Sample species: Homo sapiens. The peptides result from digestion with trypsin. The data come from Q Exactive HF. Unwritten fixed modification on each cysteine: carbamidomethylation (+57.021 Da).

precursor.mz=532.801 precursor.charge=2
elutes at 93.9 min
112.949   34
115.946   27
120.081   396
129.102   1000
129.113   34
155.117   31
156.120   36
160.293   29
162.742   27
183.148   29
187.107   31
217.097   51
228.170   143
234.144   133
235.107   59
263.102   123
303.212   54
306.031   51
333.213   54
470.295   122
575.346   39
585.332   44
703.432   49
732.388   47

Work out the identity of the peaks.
234.144 → y2 +KS
333.213 → y3 +V
703.432 → y6 +KIE
263.102 → b2 +FD
732.388 → b6
235.107 → a2
470.295 → int VKIE
120.081 → immonium F

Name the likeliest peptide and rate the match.
FDVKIEVKS
Reliability: 99%

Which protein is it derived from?
Sodium/potassium-transporting ATPase subunit beta-1 (ATP1B1, P05026), residues 295 to 303.

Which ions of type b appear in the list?
b2 and b6.

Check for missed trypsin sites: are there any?
2 in total, after K4 and K8.